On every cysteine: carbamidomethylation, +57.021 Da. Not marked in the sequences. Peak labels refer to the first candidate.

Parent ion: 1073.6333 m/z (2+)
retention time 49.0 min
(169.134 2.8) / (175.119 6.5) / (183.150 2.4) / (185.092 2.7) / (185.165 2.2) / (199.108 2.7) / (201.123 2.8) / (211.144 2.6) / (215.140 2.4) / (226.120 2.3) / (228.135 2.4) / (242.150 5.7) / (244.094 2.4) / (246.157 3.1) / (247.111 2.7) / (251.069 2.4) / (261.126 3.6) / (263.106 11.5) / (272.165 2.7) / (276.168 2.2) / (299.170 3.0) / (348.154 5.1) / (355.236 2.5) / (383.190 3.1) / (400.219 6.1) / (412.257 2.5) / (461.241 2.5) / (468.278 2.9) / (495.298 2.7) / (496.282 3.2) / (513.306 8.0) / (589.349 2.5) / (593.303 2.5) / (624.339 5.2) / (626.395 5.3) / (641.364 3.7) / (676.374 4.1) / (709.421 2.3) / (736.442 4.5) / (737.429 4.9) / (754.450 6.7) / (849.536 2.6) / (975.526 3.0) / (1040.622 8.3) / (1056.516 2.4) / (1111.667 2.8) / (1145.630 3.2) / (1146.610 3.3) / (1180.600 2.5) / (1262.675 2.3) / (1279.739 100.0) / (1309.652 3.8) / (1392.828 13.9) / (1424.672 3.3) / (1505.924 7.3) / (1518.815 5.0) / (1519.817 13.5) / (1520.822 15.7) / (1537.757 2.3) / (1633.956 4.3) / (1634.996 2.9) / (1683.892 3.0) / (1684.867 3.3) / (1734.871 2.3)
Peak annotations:
m/z 175.12: y1
m/z 246.16: y2
m/z 1040.62: y10
m/z 1111.67: y11
m/z 1279.74: y13
m/z 1392.83: y14
m/z 1505.92: y15
m/z 1633.96: y16
m/z 242.15: b2
m/z 400.22: b4
m/z 513.31: b5
m/z 641.36: b6
m/z 754.45: b7
m/z 383.19: b4-NH3
m/z 495.30: b5-H2O
m/z 496.28: b5-NH3
m/z 624.34: b6-NH3
m/z 736.44: b7-H2O
m/z 737.43: b7-NH3
m/z 183.15: internal IP-CO
m/z 211.14: internal IP
m/z 299.17: internal GLQ
m/z 355.24: internal LQL
m/z 412.26: internal GLQL
ID: LQTGLQLIPAAPVSALVVEAR
Confidence: 0.99
Close rivals: none found
Calculated mass: 2145.2521 Da; Bond coverage: 10 of 20; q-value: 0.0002; Measured neutral mass: 2145.252 Da; Order taken from the database: L1-Q2, T3-G4, P9-A10, P12-E19

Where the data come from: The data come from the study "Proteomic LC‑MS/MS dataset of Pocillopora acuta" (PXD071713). Biological source: Pocillopora acuta. Recorded for this sample: material: whole larvae (pool of 10); time: planula larva. The enzyme used for digestion was trypsin. Spectra were acquired by HCD fragmentation; the instrument was Q Exactive HF.